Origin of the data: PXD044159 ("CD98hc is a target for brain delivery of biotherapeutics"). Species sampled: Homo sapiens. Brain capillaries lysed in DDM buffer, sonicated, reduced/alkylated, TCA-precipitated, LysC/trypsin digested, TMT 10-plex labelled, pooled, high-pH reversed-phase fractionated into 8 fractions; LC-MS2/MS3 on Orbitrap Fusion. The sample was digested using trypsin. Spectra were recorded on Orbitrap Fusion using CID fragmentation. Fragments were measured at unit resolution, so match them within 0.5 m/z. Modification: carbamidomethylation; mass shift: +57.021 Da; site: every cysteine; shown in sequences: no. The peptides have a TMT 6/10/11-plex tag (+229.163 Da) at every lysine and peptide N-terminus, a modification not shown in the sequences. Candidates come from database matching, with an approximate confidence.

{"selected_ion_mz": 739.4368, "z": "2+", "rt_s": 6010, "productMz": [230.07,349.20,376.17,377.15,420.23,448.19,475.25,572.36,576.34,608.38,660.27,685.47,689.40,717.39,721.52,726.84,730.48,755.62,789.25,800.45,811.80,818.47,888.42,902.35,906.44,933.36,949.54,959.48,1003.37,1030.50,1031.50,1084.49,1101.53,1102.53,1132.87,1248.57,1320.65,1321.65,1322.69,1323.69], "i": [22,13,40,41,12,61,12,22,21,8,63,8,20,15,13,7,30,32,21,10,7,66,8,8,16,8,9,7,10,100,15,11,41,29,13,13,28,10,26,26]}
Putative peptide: FAPDELTVK (confident)
Formula: C63[13C]8H114N12[15N]2O19; Precursor mass error: -0.2 ppm; Share of listed intensity explained: 68%; Cleavages seen: 8 of 8; Specificity: one end was not made by the enzyme; Order not fixed by the main ion series: none
Annotated peaks: a1 = 349.20 | y1 = 376.17 | b1 = 377.15 | a2 = 420.23 | b2 = 448.19 | y2 = 475.25 | y3 = 576.34 | b4 = 660.27 | y4 = 689.40 | parent-H2O++ = 730.48 | b5 = 789.25 | y5-H2O = 800.45 | y5 = 818.47 | b6 = 902.35 | y6 = 933.36 | b7 = 1003.37 | y7 = 1030.50 | y7 13C = 1031.50 | b8-H2O or y8-NH3 = 1084.49 | y8 = 1101.53 | b8 = 1102.53